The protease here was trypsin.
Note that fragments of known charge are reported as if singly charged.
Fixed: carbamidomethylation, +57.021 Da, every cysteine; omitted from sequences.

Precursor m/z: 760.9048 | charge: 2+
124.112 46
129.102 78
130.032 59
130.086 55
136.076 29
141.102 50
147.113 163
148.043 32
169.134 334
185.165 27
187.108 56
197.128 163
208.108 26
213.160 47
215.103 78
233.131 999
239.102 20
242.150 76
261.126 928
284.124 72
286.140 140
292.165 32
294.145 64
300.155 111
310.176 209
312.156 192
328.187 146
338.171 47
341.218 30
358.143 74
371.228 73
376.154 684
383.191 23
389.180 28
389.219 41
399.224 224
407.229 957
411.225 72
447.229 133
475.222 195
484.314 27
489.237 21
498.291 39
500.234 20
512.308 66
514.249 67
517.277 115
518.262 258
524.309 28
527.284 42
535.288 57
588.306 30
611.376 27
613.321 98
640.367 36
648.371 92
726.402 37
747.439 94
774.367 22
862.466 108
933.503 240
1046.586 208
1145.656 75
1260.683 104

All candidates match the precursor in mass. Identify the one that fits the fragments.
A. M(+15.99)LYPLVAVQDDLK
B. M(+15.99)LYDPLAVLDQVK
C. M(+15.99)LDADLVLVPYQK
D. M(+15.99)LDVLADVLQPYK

Which one? D, M(+15.99)LDVLADVLQPYK.

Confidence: confident
Fragment annotation: y1 (147.113), y2 (310.176), y3 (407.229), y4 (535.288), y5 (648.371), y6 (747.439), y7 (862.466), y8 (933.503), y9 (1046.586), y10 (1145.656), y11 (1260.683), b2 (261.126), b3 (376.154), b4 (475.222), b5 (588.306), b7 (774.367), y1-H2O (129.102), y1-NH3 (130.086), y2-H2O (292.165), y3-H2O (389.219), y4-H2O (517.277), y4-NH3 (518.262), b2-CH4SO (197.128), b3-CH4SO (312.156), b3-H2O (358.143), b4-CH4SO (411.225), b5-CH4SO (524.309), a2 (233.131), a4 (447.229), internal-VL-CO (185.165), internal-DV-CO (187.108), internal-VL (213.160), internal-DV (215.103), internal-LQ (242.150), internal-ADV (286.140), internal-LAD (300.155), internal-LDV (328.187), internal-VLQ (341.218), internal-QPY (389.180), internal-DVLA (399.224), immonium Y (136.076)